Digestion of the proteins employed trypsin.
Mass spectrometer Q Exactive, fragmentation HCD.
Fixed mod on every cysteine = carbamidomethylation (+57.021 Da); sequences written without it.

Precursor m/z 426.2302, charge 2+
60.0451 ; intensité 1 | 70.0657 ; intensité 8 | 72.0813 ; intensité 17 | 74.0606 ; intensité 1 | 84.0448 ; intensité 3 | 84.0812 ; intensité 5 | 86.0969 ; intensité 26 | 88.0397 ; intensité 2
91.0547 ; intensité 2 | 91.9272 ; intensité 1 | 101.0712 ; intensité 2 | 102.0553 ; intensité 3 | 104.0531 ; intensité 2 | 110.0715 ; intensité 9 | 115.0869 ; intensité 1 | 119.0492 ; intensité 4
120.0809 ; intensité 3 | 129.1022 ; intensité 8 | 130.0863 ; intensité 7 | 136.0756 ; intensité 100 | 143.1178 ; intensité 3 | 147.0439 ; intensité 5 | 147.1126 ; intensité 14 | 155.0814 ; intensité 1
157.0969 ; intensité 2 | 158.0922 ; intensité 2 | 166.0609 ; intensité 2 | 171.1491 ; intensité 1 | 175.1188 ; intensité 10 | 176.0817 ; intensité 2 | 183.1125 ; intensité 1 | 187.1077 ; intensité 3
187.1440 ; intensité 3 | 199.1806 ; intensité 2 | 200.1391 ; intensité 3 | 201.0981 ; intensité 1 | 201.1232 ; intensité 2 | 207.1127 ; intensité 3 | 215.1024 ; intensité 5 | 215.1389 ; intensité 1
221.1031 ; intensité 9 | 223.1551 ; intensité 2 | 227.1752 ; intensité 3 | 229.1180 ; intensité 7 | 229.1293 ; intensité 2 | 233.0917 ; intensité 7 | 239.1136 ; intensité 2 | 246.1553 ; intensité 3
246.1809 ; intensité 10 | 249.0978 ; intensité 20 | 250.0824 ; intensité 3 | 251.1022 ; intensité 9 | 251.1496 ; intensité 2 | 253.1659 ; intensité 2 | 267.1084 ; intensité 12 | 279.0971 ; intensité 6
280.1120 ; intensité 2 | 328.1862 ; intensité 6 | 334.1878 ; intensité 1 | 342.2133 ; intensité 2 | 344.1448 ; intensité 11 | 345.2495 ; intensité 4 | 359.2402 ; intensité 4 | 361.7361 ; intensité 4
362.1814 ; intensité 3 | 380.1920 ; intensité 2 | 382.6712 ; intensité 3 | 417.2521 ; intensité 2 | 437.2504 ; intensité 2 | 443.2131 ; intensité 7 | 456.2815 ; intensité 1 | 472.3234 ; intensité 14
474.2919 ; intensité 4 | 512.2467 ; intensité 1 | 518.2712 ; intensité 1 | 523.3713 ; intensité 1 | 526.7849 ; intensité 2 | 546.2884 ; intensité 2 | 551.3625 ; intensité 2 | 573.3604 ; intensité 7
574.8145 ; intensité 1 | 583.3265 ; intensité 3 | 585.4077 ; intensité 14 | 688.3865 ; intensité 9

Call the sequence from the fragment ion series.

The precursor's neutral mass is 850.446 Da, given m/z 426.2302 and charge 2+.

y ions, from the C-terminus, starting at water plus a proton (19.018):
y1 147.1126: +128.0948 = K
y2 246.1809: +99.0683 = V
y3 345.2495: +99.0686 = V
y4 474.2919: +129.0424 = E
y5 573.3604: +99.0685 = V
y6 688.3865: +115.0261 = D
The gap from the last y ion to the whole peptide (MH+) is 163.07, which corresponds to Y

It matches YDVEVVK, which is 850.444 Da by calculation.

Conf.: confident
Ions assigned: 147.1126 (y1), 246.1809 (y2), 345.2495 (y3), 474.2919 (y4), 573.3604 (y5), 688.3865 (y6), 279.0971 (b2), 129.1022 (y1-H2O), 130.0863 (y1-NH3), 456.2815 (y4-H2O), 251.1022 (a2), 328.1862 (int(VEV)), 344.1448 (int(DVE)), 443.2131 (int(DVEV)), 72.0813 (imm V), 84.0448 (imm E-H2O), 84.0812 (imm K-NH3), 88.0397 (imm D), 102.0553 (imm E), 136.0756 (imm Y)